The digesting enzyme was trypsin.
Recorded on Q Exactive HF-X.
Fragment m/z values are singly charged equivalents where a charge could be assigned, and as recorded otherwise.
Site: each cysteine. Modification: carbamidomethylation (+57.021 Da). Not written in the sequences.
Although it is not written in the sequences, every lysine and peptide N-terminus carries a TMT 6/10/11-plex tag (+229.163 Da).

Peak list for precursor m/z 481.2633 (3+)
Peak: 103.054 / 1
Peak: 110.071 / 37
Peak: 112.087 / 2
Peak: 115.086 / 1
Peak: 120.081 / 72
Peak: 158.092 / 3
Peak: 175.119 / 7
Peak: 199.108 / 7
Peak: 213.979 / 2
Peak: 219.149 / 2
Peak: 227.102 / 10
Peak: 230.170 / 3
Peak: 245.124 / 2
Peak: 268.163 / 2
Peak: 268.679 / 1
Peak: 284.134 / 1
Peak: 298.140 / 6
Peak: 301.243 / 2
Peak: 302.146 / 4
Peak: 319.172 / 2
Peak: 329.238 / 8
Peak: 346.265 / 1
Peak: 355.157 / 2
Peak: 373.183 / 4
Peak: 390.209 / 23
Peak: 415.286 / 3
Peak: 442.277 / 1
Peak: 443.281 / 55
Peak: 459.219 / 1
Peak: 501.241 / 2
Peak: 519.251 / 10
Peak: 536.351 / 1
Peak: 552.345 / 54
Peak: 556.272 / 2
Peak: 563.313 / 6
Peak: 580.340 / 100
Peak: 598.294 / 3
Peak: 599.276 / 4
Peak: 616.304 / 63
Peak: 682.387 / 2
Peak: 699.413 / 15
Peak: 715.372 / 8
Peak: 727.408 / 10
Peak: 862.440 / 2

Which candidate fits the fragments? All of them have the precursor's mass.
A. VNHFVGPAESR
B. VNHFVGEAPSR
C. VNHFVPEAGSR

VNHFVPEAGSR, option C. Matched b and y fragment ions: 8 for A, 8 for B and 11 for C.

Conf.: secure
Peak labels:
110.071 H immonium
112.087 R-17 immonium
120.081 F immonium
158.092 y1-17
175.119 y1
199.108 int PE-28
227.102 int PE
230.170 tag ion
245.124 y2-17
298.140 int PEA
301.243 a1
302.146 y3-17
319.172 y3
329.238 b1
373.183 y4-17
390.209 y4
415.286 a2
443.281 b2
501.241 y5-18
519.251 y5
552.345 a3
563.313 b3-17
580.340 b3
598.294 y6-18
599.276 y6-17
616.304 y6
699.413 a4
715.372 y7
727.408 b4
862.440 y8